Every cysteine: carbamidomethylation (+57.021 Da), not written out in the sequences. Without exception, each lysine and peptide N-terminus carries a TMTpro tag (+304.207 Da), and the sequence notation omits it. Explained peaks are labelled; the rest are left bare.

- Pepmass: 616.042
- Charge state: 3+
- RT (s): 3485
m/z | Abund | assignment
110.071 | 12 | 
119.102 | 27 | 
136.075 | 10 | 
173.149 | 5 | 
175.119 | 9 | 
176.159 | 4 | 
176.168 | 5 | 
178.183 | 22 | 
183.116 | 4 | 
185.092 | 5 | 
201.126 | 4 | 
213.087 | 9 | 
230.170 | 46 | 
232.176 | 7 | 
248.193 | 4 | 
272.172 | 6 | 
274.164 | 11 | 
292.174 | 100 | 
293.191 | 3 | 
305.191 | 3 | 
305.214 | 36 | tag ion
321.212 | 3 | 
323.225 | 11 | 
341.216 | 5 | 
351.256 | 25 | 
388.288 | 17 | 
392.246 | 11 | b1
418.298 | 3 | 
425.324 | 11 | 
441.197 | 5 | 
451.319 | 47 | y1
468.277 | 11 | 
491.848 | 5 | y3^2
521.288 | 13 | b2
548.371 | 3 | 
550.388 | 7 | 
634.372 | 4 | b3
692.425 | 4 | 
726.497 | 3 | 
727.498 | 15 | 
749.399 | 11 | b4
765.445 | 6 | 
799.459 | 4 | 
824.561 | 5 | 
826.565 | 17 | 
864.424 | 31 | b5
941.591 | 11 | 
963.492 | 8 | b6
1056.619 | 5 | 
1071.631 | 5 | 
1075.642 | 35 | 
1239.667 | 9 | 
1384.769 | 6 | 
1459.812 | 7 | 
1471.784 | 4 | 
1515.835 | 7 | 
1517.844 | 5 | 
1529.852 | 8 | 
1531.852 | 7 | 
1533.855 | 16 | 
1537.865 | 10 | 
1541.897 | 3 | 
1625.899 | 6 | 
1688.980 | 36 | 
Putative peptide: SEIDN(deam)VKK
Assignment confidence: secure, 99%
Lower-ranked matches: none close
PTMs: deamidation on N5 | Calculated mass: 1845.1029 Da | Cleavages seen: 7 of 7 | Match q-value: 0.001 | Measured neutral mass: 1845.104 Da

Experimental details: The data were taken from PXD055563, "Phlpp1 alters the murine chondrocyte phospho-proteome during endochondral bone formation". The biological material was derived from Mus musculus. Recorded for this sample: material: chondrocytes; extract: total protein (unenriched); fraction: 01. Proteins were cut into peptides with trypsin. Data were collected on Orbitrap Fusion Lumos.